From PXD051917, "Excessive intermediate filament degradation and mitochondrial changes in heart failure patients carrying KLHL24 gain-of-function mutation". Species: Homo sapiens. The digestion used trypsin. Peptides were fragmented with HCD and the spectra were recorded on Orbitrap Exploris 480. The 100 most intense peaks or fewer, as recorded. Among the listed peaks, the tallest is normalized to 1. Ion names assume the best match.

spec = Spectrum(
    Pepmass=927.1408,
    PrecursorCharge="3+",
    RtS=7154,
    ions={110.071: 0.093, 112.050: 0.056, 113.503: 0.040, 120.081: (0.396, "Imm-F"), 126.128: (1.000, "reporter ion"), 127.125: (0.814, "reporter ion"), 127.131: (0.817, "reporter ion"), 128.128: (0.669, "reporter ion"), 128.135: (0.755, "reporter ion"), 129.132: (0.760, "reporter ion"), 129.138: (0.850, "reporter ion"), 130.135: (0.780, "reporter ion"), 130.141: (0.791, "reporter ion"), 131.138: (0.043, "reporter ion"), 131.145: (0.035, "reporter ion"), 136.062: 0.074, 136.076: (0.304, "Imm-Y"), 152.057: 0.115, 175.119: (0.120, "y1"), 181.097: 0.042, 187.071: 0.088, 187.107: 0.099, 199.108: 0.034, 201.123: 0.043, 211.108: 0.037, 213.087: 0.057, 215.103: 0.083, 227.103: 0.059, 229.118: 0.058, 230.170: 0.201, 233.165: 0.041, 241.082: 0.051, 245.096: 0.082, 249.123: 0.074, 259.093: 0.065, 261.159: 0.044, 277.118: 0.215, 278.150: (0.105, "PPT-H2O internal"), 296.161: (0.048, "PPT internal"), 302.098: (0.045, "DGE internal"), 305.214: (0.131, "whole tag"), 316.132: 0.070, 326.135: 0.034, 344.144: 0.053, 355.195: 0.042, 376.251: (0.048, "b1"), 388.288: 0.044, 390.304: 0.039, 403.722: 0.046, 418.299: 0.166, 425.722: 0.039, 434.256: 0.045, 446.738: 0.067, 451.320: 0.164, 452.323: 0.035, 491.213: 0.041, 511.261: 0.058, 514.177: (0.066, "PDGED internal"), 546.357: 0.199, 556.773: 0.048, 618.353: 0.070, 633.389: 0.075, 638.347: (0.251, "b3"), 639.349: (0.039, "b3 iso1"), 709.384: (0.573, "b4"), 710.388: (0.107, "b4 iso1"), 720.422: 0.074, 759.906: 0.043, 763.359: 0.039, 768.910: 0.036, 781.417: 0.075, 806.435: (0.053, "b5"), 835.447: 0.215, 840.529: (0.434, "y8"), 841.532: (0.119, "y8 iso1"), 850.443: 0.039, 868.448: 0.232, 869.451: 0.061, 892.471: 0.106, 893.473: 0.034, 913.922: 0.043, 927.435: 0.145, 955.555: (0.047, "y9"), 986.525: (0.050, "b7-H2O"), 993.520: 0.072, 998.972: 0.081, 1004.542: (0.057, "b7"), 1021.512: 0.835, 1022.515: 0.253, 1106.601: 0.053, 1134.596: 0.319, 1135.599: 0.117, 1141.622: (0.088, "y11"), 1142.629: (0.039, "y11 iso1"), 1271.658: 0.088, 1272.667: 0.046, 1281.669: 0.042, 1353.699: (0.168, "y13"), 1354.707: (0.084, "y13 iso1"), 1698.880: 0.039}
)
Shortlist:
#1 [TMTpro]-AFDAPPTYASTPDGEDPLLASIAR (confidence 90%)
Modifications: a TMTpro tag on the N-terminus | Molecular formula: C118[13C]7H192N28[15N]2O41 | Theoretical neutral mass: 2778.4037 Da | Intensity explained: 63% | Bonds covered: 10 of 23 | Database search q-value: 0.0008 | From protein: Leucine-rich repeat-containing protein 14B (LRRC14B, A6NHZ5) | Residues: 250-273 | Taxon: Homo sapiens | Residues whose order the peaks leave open: F2-D3, P6-T7, Y8-T11, P12-D13, G14-E15, P17-A23